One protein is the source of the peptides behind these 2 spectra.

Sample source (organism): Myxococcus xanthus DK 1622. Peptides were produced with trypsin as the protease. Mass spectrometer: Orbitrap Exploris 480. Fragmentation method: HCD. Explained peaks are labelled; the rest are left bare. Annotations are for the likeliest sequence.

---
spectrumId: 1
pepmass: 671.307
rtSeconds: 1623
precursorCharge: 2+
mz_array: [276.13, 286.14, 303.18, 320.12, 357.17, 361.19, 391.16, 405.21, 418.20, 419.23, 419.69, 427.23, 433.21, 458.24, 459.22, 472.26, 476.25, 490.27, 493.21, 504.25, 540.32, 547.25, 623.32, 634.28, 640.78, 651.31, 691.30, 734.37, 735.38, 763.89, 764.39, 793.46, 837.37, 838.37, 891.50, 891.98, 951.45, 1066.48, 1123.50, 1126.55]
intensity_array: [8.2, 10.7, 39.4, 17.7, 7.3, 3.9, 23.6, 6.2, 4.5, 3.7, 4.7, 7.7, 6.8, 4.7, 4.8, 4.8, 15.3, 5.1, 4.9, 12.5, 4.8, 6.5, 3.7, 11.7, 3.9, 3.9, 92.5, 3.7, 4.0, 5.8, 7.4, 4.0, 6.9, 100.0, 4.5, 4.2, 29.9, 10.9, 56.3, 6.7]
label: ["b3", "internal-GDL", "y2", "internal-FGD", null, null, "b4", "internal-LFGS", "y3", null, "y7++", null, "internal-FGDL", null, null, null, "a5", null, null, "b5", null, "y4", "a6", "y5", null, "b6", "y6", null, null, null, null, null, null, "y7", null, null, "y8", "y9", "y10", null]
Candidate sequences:
1) AFGDLFGSEDQR (prob. 0.99)

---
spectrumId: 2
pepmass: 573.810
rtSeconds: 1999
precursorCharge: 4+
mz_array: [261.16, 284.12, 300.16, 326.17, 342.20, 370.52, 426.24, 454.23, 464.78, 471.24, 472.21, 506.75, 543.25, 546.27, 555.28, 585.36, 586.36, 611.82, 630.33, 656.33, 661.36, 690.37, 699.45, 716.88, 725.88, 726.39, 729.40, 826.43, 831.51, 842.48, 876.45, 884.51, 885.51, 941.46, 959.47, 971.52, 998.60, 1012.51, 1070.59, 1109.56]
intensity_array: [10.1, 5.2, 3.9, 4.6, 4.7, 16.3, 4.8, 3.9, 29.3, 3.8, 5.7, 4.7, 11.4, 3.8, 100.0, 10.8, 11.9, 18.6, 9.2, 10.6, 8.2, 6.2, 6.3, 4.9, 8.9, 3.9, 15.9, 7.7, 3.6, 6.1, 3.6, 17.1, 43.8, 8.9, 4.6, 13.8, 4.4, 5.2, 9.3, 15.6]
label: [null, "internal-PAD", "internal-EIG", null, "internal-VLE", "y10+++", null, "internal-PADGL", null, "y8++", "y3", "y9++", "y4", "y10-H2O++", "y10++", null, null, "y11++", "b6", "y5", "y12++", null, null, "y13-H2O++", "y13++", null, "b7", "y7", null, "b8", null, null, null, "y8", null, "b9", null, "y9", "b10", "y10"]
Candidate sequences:
1) AKEIGMVLEVLPADGLLAHC(+57.02)R (prob. 0.99)

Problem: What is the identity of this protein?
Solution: 3-hydroxybutyryl-CoA dehydratase (crt, Q1D5U2).

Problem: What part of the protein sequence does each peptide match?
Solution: AKEIGMVLEVLPADGLLAHCR (171-191), AFGDLFGSEDQR (230-241).

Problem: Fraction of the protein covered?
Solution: 33 of the 258 residues, or 13%.